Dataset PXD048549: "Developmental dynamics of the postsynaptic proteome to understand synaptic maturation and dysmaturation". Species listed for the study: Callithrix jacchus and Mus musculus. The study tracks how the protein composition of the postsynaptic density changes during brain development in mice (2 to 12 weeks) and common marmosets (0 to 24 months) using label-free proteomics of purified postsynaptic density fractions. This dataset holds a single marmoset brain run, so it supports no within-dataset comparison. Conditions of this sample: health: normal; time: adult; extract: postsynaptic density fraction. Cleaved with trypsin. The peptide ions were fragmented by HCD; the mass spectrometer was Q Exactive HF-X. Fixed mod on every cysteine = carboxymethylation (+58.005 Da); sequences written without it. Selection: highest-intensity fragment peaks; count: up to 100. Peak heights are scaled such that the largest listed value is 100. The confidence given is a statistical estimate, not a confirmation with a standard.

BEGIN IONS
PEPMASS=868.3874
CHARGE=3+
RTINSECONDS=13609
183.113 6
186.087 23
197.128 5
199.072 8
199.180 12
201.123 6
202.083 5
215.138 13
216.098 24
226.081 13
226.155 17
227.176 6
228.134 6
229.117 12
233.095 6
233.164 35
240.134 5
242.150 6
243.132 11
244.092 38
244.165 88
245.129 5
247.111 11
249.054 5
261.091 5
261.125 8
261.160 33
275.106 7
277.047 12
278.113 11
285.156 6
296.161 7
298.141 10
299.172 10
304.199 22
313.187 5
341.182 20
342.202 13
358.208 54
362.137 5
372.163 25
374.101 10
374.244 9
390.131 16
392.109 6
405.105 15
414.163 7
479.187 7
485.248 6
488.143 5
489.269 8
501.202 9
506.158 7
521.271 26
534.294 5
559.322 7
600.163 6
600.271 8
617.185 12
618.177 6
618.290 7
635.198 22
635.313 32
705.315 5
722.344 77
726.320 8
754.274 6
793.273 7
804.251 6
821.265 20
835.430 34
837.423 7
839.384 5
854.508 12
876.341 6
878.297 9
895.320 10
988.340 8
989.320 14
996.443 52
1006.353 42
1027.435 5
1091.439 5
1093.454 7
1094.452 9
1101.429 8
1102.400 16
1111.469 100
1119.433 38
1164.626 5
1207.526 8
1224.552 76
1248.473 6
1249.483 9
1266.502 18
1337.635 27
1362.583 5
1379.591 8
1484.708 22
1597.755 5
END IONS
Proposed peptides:
#1 NECTEWGQIFILDCLSNYNPK [0.99]
Modifications: only the fixed ones
Formula: C114H167N27O39S2
Calculated mass: 2602.1356 Da
Mass error: +1.8 ppm
Matched intensity: 81%
Bonds covered: 17 of 20
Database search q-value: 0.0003
Peptide ends: one end was not made by the enzyme
Peak identities:
mz,ion
1111.47,y9
244.17,y2
722.34,y6
1224.55,y10
358.21,y3
996.44,y8
1006.35,b8
1119.43,b9
244.09,b2
233.16,internal IF-CO
835.43,y7
261.16,internal IF
635.31,y5
1337.64,y11
521.27,y4
372.16,internal WGQ
216.10,a2
186.09,internal GQ
1484.71,y12
635.20,b5
341.18,y3-NH3
1266.50,b10
226.16,y2-H2O
390.13,internal LDC
405.11,b3
989.32,b8-NH3
226.08,b2-H2O
342.20,internal ILD
229.12,internal LD
617.19,b5-H2O
277.05,internal DC
199.18,internal IL-CO
247.11,internal CL-CO
278.11,internal NY
374.10,internal ECT-H2O
299.17,internal GQI
1094.45,y9-NH3
878.30,b7
1249.48,b10-NH3
374.24,internal IFI
988.34,b8-H2O
1101.43,b9-H2O
1207.53,y10-NH3
489.27,internal FILD
1379.59,b11
1093.45,y9-H2O
275.11,internal CL
506.16,b4
479.19,internal SNYN
618.29,y5-NH3
183.11,internal LS-H2O
201.12,internal LS
485.25,internal WGQI
392.11,internal ECT
242.15,internal QI
227.18,internal IL
804.25,b6-NH3
488.14,b4-H2O
249.05,internal DC-CO
1091.44,a9
202.08,internal SN
705.32,y6-NH3
362.14,internal CLS